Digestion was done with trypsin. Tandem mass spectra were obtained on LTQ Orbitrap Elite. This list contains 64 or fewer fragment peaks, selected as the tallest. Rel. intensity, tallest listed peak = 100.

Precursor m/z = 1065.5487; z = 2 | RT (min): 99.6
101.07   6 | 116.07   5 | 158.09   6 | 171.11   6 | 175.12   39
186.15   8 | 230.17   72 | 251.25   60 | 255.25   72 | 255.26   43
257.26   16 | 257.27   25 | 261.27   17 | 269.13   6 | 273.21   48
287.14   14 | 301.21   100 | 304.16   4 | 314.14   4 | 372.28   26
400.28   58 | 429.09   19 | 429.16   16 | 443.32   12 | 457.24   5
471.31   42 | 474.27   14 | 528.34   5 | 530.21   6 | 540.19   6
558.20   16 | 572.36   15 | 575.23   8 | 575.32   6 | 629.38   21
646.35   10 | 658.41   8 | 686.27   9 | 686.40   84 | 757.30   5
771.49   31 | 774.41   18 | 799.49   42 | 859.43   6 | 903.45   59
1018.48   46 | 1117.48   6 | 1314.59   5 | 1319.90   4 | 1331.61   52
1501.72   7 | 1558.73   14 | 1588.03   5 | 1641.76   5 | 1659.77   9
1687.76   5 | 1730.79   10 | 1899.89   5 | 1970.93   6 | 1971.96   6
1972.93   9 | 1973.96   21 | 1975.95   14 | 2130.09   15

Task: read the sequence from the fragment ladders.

The neutral mass of the precursor (m/z 1065.5487, 2+) is 2129.083 Da.

The y ions, taken from the C-terminus, build up from water plus a proton (19.018):
y1 175.12: +156.10 = R
y2 304.16: +129.04 = E
y4 474.27: +170.11 = a gap that could be A + V, or G + L/I
y5 575.32: +101.05 = T
y6 646.35: +71.03 = A
y7 774.41: +128.06 = Q
y8 903.45: +129.04 = E
y9 1018.48: +115.03 = D
y ion 1331.61: +313.13 = a gap of unknown composition
y ion 1501.72: +170.11 = a gap that could be A + V, or G + L/I
y ion 1558.73: +57.01 = G
y ion 1659.77: +101.04 = T
The whole peptide (MH+) lies 470.32 above the last y ion, matching a gap that could be L/I + Q, after taking off the terminal +229.16

Reading the b ions from the N-terminus, with a proton (1.007) as the start:
b1 301.21: +300.20 = A with the terminal +229.16
b2 400.28: +99.07 = V
b3 471.31: +71.03 = A
b4 572.36: +101.05 = T
b5 629.38: +57.02 = G
b6 686.40: +57.02 = G
b7 799.49: +113.09 = L/I

Partial sequence: [TMT6plex]-AVATGGL(313.13 Da)DEQAT(170.11 Da)ER. L stands for leucine or isoleucine, which have the same mass.

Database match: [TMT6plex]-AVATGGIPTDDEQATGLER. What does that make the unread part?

313.13 Da is PTD, whose residues add up to 313.127.
170.11 Da is GL, whose residues add up to 170.106.
Its calculated mass is 2129.080 Da, and the precursor gives 2129.083.

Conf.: 99%
Labelled peaks: b1 (301.21) | b6 (686.40) | intact tag (230.17) | y8 (903.45) | b2 (400.28) | y12 (1331.61) | a1 (273.21) | y9 (1018.48) | b3 (471.31) | b7 (799.49) | y1 (175.12) | a7 (771.49) | a2 (372.28) | b5 (629.38) | y7 (774.41) | internal PTDD (429.16) | internal PTDDE (558.20) | b4 (572.36) | p (2130.09) | y2-NH3 (287.14) | y4 (474.27) | y15 (1558.73) | a3 (443.32) | y6 (646.35) | internal PTDDEQ (686.27) | y16 (1659.77) | a6 (658.41) | y14 (1501.72) | internal VA (171.11) | y5 (575.32) | Imm-Q (101.07) | y1-NH3 (158.09) | y12-NH3 (1314.59) | y4-NH3 (457.24) | y16-H2O (1641.76) | y2 (304.16) | internal PTD (314.14)